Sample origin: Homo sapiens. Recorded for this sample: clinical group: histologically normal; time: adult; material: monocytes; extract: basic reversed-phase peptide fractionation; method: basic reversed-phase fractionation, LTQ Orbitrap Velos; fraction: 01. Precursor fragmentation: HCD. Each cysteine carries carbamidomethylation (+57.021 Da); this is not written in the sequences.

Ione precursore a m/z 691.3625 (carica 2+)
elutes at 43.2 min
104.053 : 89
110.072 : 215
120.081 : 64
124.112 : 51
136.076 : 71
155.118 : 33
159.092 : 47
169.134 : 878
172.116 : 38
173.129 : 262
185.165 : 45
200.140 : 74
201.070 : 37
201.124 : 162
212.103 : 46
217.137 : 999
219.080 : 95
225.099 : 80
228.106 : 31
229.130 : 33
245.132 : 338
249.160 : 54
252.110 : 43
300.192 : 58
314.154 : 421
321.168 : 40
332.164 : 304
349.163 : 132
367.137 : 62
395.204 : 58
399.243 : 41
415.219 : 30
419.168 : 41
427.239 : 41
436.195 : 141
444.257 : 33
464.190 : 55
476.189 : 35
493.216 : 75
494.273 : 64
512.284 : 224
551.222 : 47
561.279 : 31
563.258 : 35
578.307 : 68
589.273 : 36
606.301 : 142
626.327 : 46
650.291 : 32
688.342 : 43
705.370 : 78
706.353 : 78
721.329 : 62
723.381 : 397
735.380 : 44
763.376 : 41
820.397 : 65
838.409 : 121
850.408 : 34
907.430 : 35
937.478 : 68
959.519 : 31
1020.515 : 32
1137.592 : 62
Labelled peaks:
m/z 512.28: y5
m/z 626.33: y6
m/z 723.38: y7
m/z 838.41: y8
m/z 937.48: y9
m/z 1137.59: y11
m/z 245.13: b2
m/z 332.16: b3
m/z 494.27: y5-H2O
m/z 705.37: y7-H2O
m/z 706.35: y7-NH3
m/z 820.40: y8-H2O
m/z 314.15: b3-H2O
m/z 427.24: b4-H2O
m/z 217.14: a2
m/z 173.13: internal SL-CO
m/z 201.07: internal MS-H2O
m/z 201.12: internal SL
m/z 212.10: internal PN
m/z 219.08: internal MS
m/z 225.10: internal HS
m/z 252.11: internal NH
m/z 300.19: internal SLV
m/z 349.16: internal PNH
m/z 395.20: internal HSGL
m/z 415.22: internal SLVD
m/z 436.20: internal PNHS
m/z 464.19: internal DPNH
m/z 493.22: internal PNHSG
m/z 606.30: internal PNHSGL
m/z 104.05: Imm-M
m/z 110.07: Imm-H
Matches:
1) IMSLVDPNHSGLV (0.99)
Molecular formula: C60H100N16O19S | Error: +2.4 ppm | Share of listed intensity explained: 69% | Protein match: Alpha-actinin-4 (ACTN4, O43707) | Protein positions: 814-826 | Observed mass: 1380.710 Da